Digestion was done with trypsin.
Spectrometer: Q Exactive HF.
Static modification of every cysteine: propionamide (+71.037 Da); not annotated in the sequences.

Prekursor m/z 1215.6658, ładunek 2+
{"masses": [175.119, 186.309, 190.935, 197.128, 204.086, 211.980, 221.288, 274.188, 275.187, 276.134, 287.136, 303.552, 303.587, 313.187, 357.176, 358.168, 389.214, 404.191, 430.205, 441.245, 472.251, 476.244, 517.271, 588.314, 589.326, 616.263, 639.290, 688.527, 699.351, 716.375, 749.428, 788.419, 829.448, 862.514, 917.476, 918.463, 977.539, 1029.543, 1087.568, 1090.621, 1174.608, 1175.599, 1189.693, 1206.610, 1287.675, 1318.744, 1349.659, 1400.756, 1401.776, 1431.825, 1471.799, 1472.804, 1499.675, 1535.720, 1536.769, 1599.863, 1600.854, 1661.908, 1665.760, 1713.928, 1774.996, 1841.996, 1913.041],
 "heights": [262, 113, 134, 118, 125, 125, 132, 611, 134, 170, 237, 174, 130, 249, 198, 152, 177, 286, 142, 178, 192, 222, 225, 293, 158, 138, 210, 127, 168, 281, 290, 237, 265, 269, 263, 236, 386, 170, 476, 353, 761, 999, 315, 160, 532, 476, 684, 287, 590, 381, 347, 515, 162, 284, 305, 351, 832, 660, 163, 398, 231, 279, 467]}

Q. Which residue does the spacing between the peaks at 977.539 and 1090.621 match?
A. Delta = 113.082; match: leucine or isoleucine (L/I) (residue mass 113.084).

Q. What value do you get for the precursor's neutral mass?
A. It is 2429.317 Da, since (m/z − 1.00728) × 2 gives that value.

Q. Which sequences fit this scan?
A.
1) IENLDALTELEVLDISFNLLR - firm

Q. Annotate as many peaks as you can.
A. 175.119 [y1+], 749.428 [y6+], 862.514 [y7+], 977.539 [y8+], 1090.621 [y9+], 1189.693 [y10+], 1318.744 [y11+], 1431.825 [y12+], 1661.908 [y14+], 1774.996 [y15+], 357.176 [b3+]

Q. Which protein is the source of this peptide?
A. Protein phosphatase 1 regulatory subunit 7 (PPP1R7, Q3T0W4), residues 135 to 155.

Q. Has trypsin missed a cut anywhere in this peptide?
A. No.

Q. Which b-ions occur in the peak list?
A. b3.

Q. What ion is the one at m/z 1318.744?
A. At m/z 1318.744 the ion is y11+, which denotes the last 11 residues (EVLDISFNLLR), charge 1+.